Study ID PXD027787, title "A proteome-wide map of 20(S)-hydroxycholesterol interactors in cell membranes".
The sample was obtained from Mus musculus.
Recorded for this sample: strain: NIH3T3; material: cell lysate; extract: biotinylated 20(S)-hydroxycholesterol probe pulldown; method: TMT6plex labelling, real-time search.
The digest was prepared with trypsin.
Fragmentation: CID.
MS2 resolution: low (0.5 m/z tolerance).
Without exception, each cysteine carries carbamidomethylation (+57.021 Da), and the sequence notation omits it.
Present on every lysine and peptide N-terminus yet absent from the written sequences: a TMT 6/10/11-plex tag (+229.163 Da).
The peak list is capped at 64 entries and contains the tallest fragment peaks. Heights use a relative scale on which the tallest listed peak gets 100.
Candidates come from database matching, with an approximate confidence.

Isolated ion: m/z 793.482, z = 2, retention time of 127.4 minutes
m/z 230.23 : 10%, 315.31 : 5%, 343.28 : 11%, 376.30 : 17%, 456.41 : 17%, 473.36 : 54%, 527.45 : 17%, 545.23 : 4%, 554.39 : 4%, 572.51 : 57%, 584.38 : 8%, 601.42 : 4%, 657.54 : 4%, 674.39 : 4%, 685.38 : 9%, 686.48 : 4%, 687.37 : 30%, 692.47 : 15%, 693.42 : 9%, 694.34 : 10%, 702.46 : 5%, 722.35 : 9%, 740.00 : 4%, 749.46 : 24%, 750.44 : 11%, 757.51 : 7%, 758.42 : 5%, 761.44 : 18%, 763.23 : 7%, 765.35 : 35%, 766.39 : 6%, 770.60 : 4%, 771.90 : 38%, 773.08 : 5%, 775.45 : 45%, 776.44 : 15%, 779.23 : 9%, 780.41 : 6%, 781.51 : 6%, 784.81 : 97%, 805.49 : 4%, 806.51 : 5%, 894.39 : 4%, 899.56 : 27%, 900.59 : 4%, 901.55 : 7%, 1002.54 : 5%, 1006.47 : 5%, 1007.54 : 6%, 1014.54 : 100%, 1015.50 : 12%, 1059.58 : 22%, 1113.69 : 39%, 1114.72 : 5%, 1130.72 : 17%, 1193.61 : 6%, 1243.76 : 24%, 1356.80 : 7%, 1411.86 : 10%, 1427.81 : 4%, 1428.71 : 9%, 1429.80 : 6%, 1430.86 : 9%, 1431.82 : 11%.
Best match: ILAGTVDDVPK, 99%
Mods: only the fixed ones | Theoretical neutral mass: 1584.9493 Da | Explained intensity: 60% | Cleavages seen: 9 of 10 | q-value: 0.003 | From protein: Malectin (Mlec, Q6ZQI3) | Precursor neutral mass: 1584.949 Da | Cleavage: one end was not made by the enzyme
Interpreted peaks:
m/z 230.23 : 10% "unknown", 315.31 : 5% "a1+", 343.28 : 11% "b1+", 376.30 : 17% "y1+", 456.41 : 17% "b2+", 473.36 : 54% "y2+", 527.45 : 17% "b3+", 545.23 : 4% "unknown", 554.39 : 4% "y3-H2O+", 572.51 : 57% "y3+", 584.38 : 8% "b4+", 601.42 : 4% "unknown", 657.54 : 4% "a5+", 674.39 : 4% "unknown", 685.38 : 9% "b5+", 686.48 : 4% "b5+ M+1", 687.37 : 30% "y4+", 692.47 : 15% "unknown", 693.42 : 9% "unknown", 694.34 : 10% "unknown", 702.46 : 5% "unknown", 722.35 : 9% "unknown", 740.00 : 4% "unknown", 749.46 : 24% "unknown", 750.44 : 11% "unknown", 757.51 : 7% "unknown", 758.42 : 5% "unknown", 761.44 : 18% "unknown", 763.23 : 7% "unknown", 765.35 : 35% "unknown", 766.39 : 6% "unknown", 770.60 : 4% "unknown", 771.90 : 38% "unknown", 773.08 : 5% "unknown", 775.45 : 45% "unknown", 776.44 : 15% "unknown", 779.23 : 9% "unknown", 780.41 : 6% "unknown", 781.51 : 6% "unknown", 784.81 : 97% "prec-H2O++", 805.49 : 4% "unknown", 806.51 : 5% "unknown", 894.39 : 4% "unknown", 899.56 : 27% "b7+", 900.59 : 4% "b7+ M+1", 901.55 : 7% "y6+", 1002.54 : 5% "y7+", 1006.47 : 5% "unknown", 1007.54 : 6% "unknown", 1014.54 : 100% "b8+", 1015.50 : 12% "b8+ M+1", 1059.58 : 22% "y8+", 1113.69 : 39% "b9+", 1114.72 : 5% "b9+ M+1", 1130.72 : 17% "y9+", 1193.61 : 6% "unknown", 1243.76 : 24% "y10+", 1356.80 : 7% "unknown", 1411.86 : 10% "unknown", 1427.81 : 4% "unknown", 1428.71 : 9% "unknown", 1429.80 : 6% "unknown", 1430.86 : 9% "unknown", 1431.82 : 11% "unknown".